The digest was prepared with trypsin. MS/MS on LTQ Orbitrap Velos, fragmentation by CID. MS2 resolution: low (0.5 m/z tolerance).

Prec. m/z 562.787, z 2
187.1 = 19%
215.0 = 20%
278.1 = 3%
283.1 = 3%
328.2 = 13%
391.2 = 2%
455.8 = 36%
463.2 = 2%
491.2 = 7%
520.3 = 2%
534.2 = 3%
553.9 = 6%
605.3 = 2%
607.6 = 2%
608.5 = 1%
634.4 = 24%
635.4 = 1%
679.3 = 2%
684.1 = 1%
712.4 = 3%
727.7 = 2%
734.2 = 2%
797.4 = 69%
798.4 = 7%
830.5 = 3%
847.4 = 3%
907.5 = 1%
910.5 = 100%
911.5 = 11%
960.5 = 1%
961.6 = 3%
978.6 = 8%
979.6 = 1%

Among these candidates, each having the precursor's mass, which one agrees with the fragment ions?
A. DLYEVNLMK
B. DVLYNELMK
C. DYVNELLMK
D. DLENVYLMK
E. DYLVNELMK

B - DVLYNELMK.

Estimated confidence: 99%
Peak labels: y2+ at 278.1; y3+ at 391.2; y4+ at 520.3; y5+ at 634.4; y6+ at 797.4; y7+ at 910.5; y7++ at 455.8; b2+ at 215.0; b3+ at 328.2; b4+ at 491.2; b5+ at 605.3; b7+ at 847.4; b8+ at 978.6; b7-NH3+ at 830.5; b8-H2O+ at 960.5; b8-NH3+ at 961.6; a2+ at 187.1; parent-H2O++ at 553.9; y5+ M+1 at 635.4; y6+ M+1 at 798.4; y7+ M+1 at 911.5; b8+ M+1 at 979.6